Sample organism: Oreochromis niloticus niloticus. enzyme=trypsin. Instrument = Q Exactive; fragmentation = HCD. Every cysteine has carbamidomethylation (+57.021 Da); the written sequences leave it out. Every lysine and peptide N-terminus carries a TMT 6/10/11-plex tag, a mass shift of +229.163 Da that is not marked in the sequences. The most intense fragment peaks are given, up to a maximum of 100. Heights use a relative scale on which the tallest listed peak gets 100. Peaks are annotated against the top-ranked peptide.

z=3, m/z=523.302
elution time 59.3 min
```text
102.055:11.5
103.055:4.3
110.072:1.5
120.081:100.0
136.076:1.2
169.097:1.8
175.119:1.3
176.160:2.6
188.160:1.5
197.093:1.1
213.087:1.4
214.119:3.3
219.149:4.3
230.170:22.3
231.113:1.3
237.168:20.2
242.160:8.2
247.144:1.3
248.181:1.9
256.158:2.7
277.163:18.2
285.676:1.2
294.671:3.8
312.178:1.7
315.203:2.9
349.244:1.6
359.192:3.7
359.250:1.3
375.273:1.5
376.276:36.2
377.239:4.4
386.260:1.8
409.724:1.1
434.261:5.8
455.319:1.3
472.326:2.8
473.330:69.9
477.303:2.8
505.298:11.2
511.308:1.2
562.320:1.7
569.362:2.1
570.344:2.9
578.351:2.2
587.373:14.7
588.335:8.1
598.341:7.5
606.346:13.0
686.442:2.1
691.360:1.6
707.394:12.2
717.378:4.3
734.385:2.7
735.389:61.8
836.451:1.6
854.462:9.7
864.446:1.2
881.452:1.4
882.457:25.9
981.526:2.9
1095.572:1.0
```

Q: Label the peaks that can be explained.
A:
y(1) 376.276
y(2) 473.330
y(2)(2+) 237.168
y(3) 587.373
y(4) 686.442
b(1) 377.239
b(2) 434.261
b(3) 505.298
b(4) 606.346
b(5) 735.389
b(6) 882.457
b(7) 981.526
b(8) 1095.572
y(1)-NH3 359.250
y(2)-H2O 455.319
y(3)-H2O 569.362
y(3)-NH3 570.344
y(3)-NH3(2+) 285.676
b(4)-H2O 588.335
b(5)-H2O 717.378
b(6)-H2O 864.446
a(1) 349.244
a(3) 477.303
a(4) 578.351
a(5) 707.394
a(6) 854.462
internal VN 214.119
internal FV-CO 219.149
internal FV 247.144
immonium E 102.055
immonium F 120.081
whole tag 230.170

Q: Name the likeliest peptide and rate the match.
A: FGATEFVNPK [99%]

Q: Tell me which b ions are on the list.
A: b1, b2, b3, b4, b5, b6, b7 and b8.

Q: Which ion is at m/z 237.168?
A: Ion y(2)(2+) is the peak at m/z 237.168: the last 2 residues (PK), charge 2+.

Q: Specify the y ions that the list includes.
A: y1, y2, y3 and y4.

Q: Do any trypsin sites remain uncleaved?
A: Count: 0.